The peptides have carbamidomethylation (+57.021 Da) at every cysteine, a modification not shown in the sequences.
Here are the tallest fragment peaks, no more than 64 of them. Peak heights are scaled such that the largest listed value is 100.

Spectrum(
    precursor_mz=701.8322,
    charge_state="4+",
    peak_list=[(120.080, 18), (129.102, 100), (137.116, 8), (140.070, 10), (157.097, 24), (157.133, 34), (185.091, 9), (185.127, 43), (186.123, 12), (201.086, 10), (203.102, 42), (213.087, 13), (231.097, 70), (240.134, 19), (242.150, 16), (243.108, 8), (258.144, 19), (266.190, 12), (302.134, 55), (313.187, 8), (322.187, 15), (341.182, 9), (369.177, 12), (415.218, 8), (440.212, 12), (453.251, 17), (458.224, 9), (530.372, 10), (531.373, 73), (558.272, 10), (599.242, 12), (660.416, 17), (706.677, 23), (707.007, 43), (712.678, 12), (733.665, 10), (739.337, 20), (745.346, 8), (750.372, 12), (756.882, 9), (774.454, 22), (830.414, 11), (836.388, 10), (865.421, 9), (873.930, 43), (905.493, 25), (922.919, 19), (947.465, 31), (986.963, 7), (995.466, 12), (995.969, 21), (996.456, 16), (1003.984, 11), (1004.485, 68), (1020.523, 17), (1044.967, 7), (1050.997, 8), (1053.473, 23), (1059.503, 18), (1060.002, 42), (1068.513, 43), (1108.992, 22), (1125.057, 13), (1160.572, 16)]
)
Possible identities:
- GVTEAIQNFSFR(+10)S(ph)QEDMNEPLK(+8)R(+10) (95%)
Modifications: a heavy SILAC label on R12, phosphorylation on S13, a heavy SILAC label on K22 and a heavy SILAC label on R23 | Monoisotopic mass: 2803.2995 Da | Error: +0.1 ppm | Share of listed intensity explained: 72% | Cleavages seen: 13 of 22 | Taxon: Homo sapiens | Neutral mass: 2803.300 Da
Fragment annotation:
185.127  y1 +R(+10)
531.373  y4 +PLK(+8)
266.190  y4++
660.416  y5 +E
774.454  y6 +N
905.493  y7 +M
453.251  y7++
1020.523  y8 +D
922.919  y14++
996.456  y15++ +F
1053.473  y16++ +N
745.346  y17+++ +Q
157.097  b2 +GV
258.144  b3 +T
458.224  b5 +EA
756.882  y12-H3PO4++
830.414  y13-H3PO4++
873.930  y14-H3PO4++
947.465  y15-H3PO4++
1004.485  y16-H3PO4++
1044.967  y16-NH3++
1068.513  y17-H3PO4++
1108.992  y17-NH3++
1125.057  y18-H3PO4++
1160.572  y19-H3PO4++
240.134  b3-H2O
369.177  b4-H2O
440.212  b5-H2O
129.102  a2
201.086  internal-EA
203.102  internal-TE-CO
213.087  internal-TE-H2O
231.097  internal-TE
242.150  internal-IQ
243.108  internal-QN
302.134  internal-TEA
313.187  internal-AIQ
415.218  internal-TEAI
120.080  immonium F

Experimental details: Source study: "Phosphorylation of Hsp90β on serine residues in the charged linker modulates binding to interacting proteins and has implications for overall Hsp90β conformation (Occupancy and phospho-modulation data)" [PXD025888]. The material is from Homo sapiens. What were the spectra measured on? Orbitrap Fusion.